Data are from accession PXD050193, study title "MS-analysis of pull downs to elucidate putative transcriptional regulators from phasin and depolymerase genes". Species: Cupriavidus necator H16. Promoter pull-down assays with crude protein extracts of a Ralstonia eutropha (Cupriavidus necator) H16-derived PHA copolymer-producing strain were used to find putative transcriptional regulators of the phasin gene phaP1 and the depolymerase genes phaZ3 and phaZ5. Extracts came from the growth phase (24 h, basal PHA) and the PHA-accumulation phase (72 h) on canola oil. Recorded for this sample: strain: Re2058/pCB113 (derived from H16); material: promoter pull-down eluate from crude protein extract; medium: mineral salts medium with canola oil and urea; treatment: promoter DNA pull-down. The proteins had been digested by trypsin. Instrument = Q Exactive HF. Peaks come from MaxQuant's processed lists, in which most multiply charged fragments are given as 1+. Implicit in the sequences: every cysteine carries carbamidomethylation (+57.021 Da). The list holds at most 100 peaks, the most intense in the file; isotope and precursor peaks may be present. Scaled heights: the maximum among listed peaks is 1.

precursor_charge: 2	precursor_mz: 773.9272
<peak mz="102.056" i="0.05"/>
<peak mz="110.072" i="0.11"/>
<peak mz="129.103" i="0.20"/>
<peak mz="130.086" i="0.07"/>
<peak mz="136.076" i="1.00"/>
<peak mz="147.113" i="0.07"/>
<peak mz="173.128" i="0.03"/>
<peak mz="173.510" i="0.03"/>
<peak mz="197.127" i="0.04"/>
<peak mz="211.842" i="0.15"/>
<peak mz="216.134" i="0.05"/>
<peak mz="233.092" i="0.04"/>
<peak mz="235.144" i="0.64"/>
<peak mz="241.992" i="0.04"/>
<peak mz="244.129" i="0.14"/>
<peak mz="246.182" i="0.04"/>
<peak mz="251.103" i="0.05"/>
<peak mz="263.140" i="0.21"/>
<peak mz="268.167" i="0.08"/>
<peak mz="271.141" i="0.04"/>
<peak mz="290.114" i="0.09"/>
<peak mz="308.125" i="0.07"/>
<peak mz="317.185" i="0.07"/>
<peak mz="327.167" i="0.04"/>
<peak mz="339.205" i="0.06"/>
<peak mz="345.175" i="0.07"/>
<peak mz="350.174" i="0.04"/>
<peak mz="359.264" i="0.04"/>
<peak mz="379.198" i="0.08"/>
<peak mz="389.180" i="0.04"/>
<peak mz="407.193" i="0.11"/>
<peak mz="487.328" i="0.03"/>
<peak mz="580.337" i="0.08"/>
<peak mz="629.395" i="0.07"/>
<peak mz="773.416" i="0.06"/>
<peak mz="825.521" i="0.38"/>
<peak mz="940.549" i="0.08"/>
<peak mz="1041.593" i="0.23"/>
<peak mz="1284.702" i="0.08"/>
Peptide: VYSGVTDPVAAQLVK (99%)
Modified residues: none
Calculated mass: 1545.8403 Da
Bonds covered: 11 of 14
Organism: Cupriavidus necator
Observed mass: 1545.840 Da
Termini: one end was not made by the enzyme
Fragment ions: 129.10 is y1-H2O, 130.09 is y1-NH3, 136.08 is Y immonium, 147.11 is y1, 197.13 is int(PV), 233.09 is int(YS-H2O), 235.14 is a2, 244.13 is int(SGV), 246.18 is y2, 251.10 is int(YS), 263.14 is b2, 268.17 is int(PVA), 271.14 is int(AAQ), 290.11 is int(YSG-H2O), 308.13 is int(YSG), 339.21 is int(PVAA), 345.18 is int(SGVT), 350.17 is b3, 359.26 is y3, 379.20 is a4, 389.18 is b4-H2O, 407.19 is b4, 487.33 is y4, 629.40 is y6, 825.52 is y8, 940.55 is y9, 1041.59 is y10, 1284.70 is y13